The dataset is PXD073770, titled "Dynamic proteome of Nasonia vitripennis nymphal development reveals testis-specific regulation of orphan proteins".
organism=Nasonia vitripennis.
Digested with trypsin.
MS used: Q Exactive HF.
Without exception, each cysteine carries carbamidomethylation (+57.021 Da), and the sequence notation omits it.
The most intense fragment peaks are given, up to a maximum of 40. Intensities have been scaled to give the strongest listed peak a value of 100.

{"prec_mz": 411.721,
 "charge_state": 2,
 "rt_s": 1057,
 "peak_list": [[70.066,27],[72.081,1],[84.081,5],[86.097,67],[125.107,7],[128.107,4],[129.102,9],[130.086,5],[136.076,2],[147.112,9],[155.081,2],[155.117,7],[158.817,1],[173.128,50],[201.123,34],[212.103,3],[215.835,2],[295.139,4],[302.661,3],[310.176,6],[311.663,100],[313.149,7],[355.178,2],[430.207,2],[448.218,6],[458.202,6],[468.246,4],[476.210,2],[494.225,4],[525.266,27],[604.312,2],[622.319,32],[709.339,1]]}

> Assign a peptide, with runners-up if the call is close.
1. LSPGGTYK, probability 0.99

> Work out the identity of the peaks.
311.663 → y6(2+)
86.097 → immonium L/I
173.128 → a2
201.123 → b2
622.319 → y6
70.066 → immonium P
525.266 → y5
129.102 → y1-H2O
147.112 → y1
313.149 → int(PGGT)
310.176 → y2
84.081 → immonium K-NH3
130.086 → y1-NH3
468.246 → y4
302.661 → y6-H2O(2+)
212.103 → int(PGG)
604.312 → y6-H2O
136.076 → immonium Y
476.210 → int(PGGTY)
155.081 → int(PG)
355.178 → y7(2+)

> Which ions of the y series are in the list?
y1, y2, y4, y5, y6 and y7.